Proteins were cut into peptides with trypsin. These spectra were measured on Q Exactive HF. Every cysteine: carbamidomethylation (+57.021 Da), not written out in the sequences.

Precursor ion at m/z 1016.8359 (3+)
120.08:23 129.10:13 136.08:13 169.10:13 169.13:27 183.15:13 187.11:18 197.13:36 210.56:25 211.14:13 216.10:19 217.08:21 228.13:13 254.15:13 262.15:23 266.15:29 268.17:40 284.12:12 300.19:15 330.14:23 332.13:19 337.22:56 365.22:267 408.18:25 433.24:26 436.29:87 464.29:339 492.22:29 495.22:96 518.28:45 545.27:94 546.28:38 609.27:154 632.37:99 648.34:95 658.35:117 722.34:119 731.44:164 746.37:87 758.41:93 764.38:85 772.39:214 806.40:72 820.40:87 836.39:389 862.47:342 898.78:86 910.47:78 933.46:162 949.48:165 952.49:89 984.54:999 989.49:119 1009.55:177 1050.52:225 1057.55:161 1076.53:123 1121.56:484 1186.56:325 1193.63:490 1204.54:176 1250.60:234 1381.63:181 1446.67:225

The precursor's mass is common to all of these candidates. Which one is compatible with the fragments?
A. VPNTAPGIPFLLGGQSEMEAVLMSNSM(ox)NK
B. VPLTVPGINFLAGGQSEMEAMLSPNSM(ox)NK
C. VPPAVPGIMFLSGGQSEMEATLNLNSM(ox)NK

VPPAVPGIMFLSGGQSEMEATLNLNSM(ox)NK, option C.

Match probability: 0.99
Annotated peaks: y3 = 408.18, y4 = 495.22, y5 = 609.27, y6 = 722.34, y7 = 836.39, y8 = 949.48, y9 = 1050.52, y10 = 1121.56, y11 = 1250.60, y12 = 1381.63, b2 = 197.13, b4 = 365.22, b5 = 464.29, b8 = 731.44, b9 = 862.47, b10 = 1009.55, y1-18 = 129.10, y5-64 = 545.27, y6-64 = 658.35, y7-64 = 772.39, y10-64 = 1057.55, y13-64 = 1446.67, a2 = 169.13, a4 = 337.22, a5 = 436.29, PA internal = 169.10, QS internal = 216.10, SE internal = 217.08, LN internal = 228.13, VPG internal = 254.15, PPA internal = 266.15, PAV internal = 268.17, SGGQ internal = 330.14, MEA internal = 332.13, immonium F = 120.08